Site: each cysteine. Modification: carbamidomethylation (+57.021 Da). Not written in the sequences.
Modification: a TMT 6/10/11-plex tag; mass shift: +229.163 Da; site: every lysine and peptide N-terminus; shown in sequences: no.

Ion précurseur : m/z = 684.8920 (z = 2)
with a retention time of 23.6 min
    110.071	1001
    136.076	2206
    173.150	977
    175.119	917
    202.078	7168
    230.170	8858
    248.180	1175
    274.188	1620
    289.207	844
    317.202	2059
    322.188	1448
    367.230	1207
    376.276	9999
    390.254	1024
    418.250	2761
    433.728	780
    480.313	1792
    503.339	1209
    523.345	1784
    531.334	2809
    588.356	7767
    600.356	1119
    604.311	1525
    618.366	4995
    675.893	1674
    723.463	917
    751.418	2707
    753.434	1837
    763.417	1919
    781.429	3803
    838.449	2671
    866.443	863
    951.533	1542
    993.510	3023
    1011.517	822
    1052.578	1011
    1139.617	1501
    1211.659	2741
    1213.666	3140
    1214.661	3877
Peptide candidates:
#1 STLSYPDK (prob. 0.99)
Modified residues: only the fixed ones | Elemental formula: C56[13C]8H103N11[15N]2O19 | Monoisotopic mass: 1367.7702 Da | Error: -0.6 ppm | Backbone bonds with an ion: 6 of 7 | Neutral mass: 1367.769 Da
Annotation: Imm-Y = 136.076, whole tag = 230.170, a1 = 289.207, b1 = 317.202, y1 = 376.276, a2 = 390.254, b2 = 418.250, a3 = 503.339, b3 = 531.334, y3 = 588.356, b4-H2O = 600.356, b4 = 618.366, prec-H2O(2+) = 675.893, y4 = 751.418, a5 = 753.434, b5-H2O = 763.417, b5 = 781.429, y5 = 838.449, y6 = 951.533, b7 = 993.510, y7 = 1052.578

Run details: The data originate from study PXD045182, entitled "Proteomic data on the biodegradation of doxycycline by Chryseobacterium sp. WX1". The origin of the sample is Chryseobacterium sp. P567. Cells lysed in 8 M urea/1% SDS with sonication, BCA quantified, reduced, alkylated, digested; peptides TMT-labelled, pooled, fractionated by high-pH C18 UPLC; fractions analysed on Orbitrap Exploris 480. The sample: strain: WX1; material: cells; time: 24 h; medium: doxycycline degradation medium. Digestion of the proteins employed trypsin. The fragmentation method was HCD, and the measurements were made on Orbitrap Exploris 480.